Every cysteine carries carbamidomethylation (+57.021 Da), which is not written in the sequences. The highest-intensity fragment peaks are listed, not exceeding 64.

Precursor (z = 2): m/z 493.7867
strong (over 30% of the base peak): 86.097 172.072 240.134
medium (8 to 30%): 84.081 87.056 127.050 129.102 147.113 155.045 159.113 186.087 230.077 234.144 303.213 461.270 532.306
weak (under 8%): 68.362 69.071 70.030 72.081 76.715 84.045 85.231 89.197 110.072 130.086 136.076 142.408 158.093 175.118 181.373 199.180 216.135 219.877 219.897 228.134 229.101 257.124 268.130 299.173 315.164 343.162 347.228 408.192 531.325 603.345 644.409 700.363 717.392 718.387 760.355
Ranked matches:
* DNLLLN(+0.98)RK | 0.99
Modified residues: deamidation on N6; Formula: C42H75N13O14; Monoisotopic mass: 985.5556 Da; Error: +3.2 ppm; Neutral mass: 985.559 Da; Residues whose order the peaks leave open: D1-N2, L5-N6
Identified fragments:
* 84.081 = imm K-NH3
* 86.097 = imm L/I
* 87.056 = imm N
* 129.102 = y1-H2O
* 130.086 = y1-NH3
* 147.113 = y1
* 230.077 = b2
* 303.213 = y2
* 315.164 = a3
* 343.162 = b3
* 531.325 = y4
* 644.409 = y5

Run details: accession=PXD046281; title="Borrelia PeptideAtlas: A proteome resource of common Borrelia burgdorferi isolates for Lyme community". Sample species: Borreliella burgdorferi. The sample: strain: B31-5A4; method: Q Exactive.